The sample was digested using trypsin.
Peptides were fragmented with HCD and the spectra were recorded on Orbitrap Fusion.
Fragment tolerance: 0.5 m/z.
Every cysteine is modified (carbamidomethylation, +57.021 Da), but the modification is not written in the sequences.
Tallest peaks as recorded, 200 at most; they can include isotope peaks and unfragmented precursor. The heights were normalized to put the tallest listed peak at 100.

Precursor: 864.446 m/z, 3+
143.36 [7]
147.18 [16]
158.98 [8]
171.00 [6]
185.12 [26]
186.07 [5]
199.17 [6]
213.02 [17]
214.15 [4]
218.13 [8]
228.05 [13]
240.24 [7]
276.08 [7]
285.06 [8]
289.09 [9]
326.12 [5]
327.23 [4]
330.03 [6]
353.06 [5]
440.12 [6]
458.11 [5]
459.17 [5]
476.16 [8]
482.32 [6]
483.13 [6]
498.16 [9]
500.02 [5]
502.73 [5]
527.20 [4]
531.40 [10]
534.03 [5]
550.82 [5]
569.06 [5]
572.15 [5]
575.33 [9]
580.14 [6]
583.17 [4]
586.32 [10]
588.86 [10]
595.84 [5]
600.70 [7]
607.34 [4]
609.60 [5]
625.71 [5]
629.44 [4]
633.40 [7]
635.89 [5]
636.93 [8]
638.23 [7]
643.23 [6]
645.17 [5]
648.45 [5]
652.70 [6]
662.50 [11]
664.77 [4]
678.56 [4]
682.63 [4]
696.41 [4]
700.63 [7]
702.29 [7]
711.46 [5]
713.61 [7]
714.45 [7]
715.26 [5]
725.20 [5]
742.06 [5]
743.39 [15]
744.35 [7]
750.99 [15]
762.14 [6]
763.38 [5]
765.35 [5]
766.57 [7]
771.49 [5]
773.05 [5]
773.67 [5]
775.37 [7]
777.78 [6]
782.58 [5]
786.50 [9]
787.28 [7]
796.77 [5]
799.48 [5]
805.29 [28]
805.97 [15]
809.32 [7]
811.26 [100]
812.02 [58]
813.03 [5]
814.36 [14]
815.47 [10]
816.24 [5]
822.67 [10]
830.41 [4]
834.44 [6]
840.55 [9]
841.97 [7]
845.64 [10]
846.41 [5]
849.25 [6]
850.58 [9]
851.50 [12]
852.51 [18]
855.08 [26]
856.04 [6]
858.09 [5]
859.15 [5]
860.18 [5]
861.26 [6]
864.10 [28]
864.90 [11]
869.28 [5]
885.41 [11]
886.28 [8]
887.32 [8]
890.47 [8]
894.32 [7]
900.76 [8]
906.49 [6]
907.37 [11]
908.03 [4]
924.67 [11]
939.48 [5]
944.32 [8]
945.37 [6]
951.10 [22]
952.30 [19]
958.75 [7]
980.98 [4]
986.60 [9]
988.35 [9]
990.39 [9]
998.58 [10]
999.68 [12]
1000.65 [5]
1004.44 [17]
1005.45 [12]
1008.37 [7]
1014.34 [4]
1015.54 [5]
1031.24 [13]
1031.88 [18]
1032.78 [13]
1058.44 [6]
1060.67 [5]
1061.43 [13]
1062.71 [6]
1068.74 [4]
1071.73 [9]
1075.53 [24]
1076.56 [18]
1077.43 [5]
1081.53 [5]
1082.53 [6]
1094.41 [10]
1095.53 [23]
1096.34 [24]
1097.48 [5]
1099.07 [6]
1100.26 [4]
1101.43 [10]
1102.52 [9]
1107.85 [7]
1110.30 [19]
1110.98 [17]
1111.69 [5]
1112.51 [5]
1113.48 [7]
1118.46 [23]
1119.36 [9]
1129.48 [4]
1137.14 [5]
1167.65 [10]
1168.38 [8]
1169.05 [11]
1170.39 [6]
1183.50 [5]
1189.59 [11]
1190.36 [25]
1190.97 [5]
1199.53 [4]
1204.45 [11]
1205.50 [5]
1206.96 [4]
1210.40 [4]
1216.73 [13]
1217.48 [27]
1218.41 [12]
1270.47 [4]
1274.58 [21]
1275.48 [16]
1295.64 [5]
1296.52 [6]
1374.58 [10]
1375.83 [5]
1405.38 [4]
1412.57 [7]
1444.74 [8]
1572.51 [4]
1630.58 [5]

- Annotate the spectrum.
  147.18 [y1 +K], 276.08 [y2 +E], 476.16 [y4 +SI], 575.33 [y5 +V], 775.37 [y7 +LS], 890.47 [y8 +D], 1004.44 [y9 +N], 1075.53 [y10 +A], 1204.45 [y11 +E], 1374.58 [y13 +GI], 1190.36 [y22^2+], 213.02 [b2 +IV], 990.39 [b8], 1061.43 [b9 +A], 531.40 [b9^2+], 1118.46 [b10 +G], 1217.48 [b11 +V], 1274.58 [b12 +G], 851.50 [b16^2+], 1101.43 [b10-NH3], 1199.53 [b11-H2O], 185.12 [a2], 1189.59 [a11], 1005.45 [y9 13C], 1076.56 [y10 13C], 1102.52 [b10-NH3 13C], 1119.36 [b10 13C], 1205.50 [y11 13C], 1218.41 [b11 13C], 1275.48 [b12 13C]

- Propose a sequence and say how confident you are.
  IVSEEREFAGVGIEANDLSVSIEK
How sure: very strong, 99%

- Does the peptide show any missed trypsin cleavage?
  1, namely after R6.